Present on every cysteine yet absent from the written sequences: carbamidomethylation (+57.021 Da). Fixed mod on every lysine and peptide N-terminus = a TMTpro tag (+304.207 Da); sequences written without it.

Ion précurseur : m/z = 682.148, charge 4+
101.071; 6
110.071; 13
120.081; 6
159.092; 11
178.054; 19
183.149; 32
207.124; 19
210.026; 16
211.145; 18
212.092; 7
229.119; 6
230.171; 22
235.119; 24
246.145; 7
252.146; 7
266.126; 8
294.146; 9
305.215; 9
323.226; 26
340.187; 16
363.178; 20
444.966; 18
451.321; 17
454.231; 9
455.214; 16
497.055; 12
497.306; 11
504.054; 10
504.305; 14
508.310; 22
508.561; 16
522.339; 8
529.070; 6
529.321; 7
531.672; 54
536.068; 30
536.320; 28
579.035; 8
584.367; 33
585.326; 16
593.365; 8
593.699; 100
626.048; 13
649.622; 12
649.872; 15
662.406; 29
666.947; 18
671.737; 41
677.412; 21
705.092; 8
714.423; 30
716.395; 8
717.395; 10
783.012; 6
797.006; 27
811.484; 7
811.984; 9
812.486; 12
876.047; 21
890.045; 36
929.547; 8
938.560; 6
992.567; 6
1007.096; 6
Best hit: KKYPYWPHQPIENL
Conf.: 0.95
Modifications: only the fixed ones
Cleavages seen: 7 of 13
From protein: ATP synthase peripheral stalk subunit d, mitochondrial (Atp5pd, Q9DCX2)
Location: 148-161
Order taken from the database: K1-Y3, P4-Y5, P10-E12, N13-L14
Fragment assignments:
101.071; 6 imm. Q
110.071; 13 imm. H
120.081; 6 ?
159.092; 11 imm. W
178.054; 19 ?
183.149; 32 ?
207.124; 19 ?
210.026; 16 ?
211.145; 18 ?
212.092; 7 ?
229.119; 6 y2-NH3
230.171; 22 ?
235.119; 24 ?
246.145; 7 y2
252.146; 7 ?
266.126; 8 ?
294.146; 9 ?
305.215; 9 whole tag
323.226; 26 ?
340.187; 16 int(PIE)
363.178; 20 int(PHQ)
444.966; 18 b3^3
451.321; 17 ?
454.231; 9 int(PIEN)
455.214; 16 ?
497.055; 12 ?
497.306; 11 ?
504.054; 10 ?
504.305; 14 ?
508.310; 22 ?
508.561; 16 ?
522.339; 8 ?
529.070; 6 ?
529.321; 7 ?
531.672; 54 b5^3
536.068; 30 ?
536.320; 28 ?
579.035; 8 ?
584.367; 33 ?
585.326; 16 y5
593.365; 8 ?
593.699; 100 b6^3
626.048; 13 b7^3
649.622; 12 ?
649.872; 15 ?
662.406; 29 ?
666.947; 18 b3^2
671.737; 41 b8^3
677.412; 21 ?
705.092; 8 ?
714.423; 30 b9^3
716.395; 8 ?
717.395; 10 ?
783.012; 6 ?
797.006; 27 b5^2
811.484; 7 ?
811.984; 9 ?
812.486; 12 ?
876.047; 21 ?
890.045; 36 b6^2
929.547; 8 ?
938.560; 6 ?
992.567; 6 ?
1007.096; 6 b8^2

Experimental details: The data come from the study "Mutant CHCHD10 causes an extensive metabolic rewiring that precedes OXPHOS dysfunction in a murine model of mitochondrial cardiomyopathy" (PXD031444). Source species: Mus musculus. Heart tissue was minced, homogenized and lysed in 9 M urea, 50 mM Tris pH 8 with phosphatase and protease inhibitors. LC-MS/MS was run on an Orbitrap Fusion Lumos. The digestion used trypsin. Tandem mass spectra were obtained on Orbitrap Fusion Lumos by means of HCD fragmentation.